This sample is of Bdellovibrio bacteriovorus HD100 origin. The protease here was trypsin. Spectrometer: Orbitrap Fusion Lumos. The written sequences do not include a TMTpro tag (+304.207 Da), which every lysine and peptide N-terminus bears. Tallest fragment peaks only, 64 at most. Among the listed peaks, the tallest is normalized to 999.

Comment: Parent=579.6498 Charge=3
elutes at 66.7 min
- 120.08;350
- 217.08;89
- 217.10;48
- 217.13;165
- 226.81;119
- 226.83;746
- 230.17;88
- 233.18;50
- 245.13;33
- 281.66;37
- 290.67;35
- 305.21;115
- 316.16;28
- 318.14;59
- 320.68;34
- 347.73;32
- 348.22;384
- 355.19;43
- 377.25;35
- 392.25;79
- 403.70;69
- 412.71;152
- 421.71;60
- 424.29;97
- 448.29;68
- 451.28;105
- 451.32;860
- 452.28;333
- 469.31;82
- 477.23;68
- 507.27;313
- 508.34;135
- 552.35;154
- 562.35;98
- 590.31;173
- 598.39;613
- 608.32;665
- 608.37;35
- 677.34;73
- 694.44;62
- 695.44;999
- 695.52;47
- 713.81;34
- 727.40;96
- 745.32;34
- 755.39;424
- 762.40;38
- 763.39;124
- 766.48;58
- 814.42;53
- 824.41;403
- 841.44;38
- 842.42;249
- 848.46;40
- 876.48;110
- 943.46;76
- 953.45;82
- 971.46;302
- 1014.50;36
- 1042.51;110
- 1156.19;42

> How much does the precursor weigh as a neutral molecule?
It comes to 1735.928 Da, via (m/z − 1.00728) × 3.

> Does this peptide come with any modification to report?
No reportable modification.

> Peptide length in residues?
10 amino acid residues.

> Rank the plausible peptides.
SDTFSEAPFK
Reliability: near certain, 99%

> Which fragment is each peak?
120.08: F immonium
217.08: DT internal
217.13: PF-28 internal
245.13: PF internal
305.21: intact tag
316.16: APF internal
348.22: y3^2
392.25: b1
451.32: y1
507.27: b2
590.31: b3-18
598.39: y2
608.32: b3
695.44: y3
727.40: a4
755.39: b4
766.48: y4
814.42: a5
824.41: b5-18
842.42: b5
943.46: a6
953.45: b6-18
971.46: b6
1014.50: a7
1042.51: b7

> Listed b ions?
b1, b2, b3, b4, b5, b6 and b7.

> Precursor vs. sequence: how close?
The expected m/z is 579.6499, making the error -0.1 ppm.

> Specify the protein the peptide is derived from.
Porin (Bd2365, Q6MKM3), residues 66 to 75.

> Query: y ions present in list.
y1, y2, y3 and y4.